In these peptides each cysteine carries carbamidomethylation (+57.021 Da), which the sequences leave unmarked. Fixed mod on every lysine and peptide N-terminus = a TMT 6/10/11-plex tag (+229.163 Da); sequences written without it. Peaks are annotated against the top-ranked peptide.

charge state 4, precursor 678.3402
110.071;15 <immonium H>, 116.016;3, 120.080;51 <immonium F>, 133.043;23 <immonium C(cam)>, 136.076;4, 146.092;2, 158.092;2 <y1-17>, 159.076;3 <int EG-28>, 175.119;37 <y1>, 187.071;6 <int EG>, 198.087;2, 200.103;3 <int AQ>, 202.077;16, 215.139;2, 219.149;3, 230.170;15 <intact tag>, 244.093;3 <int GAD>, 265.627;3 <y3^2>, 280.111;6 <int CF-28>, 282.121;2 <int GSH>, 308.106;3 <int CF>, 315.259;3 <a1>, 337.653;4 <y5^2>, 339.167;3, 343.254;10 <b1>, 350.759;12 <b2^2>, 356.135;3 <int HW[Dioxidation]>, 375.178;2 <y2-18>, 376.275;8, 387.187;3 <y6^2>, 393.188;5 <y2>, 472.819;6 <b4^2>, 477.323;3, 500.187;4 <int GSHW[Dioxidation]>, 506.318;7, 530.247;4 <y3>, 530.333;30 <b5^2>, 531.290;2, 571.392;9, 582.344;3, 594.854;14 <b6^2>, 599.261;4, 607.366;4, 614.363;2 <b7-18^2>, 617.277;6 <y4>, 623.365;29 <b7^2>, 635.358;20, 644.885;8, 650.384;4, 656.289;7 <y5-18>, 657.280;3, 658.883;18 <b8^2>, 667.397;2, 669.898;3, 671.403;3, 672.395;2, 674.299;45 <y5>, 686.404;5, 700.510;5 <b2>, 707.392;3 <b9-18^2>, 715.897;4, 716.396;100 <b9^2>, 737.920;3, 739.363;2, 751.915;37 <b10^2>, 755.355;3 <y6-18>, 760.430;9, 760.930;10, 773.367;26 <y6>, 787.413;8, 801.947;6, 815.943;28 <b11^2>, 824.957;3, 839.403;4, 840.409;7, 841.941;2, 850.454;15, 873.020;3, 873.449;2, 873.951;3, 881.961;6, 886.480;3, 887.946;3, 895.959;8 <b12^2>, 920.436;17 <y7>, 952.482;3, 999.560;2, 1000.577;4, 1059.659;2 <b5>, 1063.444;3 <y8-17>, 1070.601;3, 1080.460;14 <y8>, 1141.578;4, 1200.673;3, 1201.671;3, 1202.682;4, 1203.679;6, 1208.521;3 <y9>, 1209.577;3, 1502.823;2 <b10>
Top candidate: IKPFDEGADAQCFVGSHW[Dioxidation]R
How sure: 0.90
Modifications: dioxidation on W18
Theoretical neutral mass: 2709.3375 Da
Error: -2.1 ppm
Bond coverage: 17 of 18
Observed mass: 2709.332 Da

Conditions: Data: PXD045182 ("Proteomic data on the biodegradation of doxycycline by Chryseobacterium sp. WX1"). The material is from Chryseobacterium sp. P567. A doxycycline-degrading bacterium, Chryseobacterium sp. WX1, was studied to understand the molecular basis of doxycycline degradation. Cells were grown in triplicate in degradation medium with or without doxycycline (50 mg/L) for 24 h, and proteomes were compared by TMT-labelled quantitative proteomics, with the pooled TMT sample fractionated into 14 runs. Conditions of this sample: strain: WX1; material: cells; time: 24 h; medium: doxycycline degradation medium. Cleaved with trypsin. Run on Orbitrap Exploris 480, fragmented with HCD.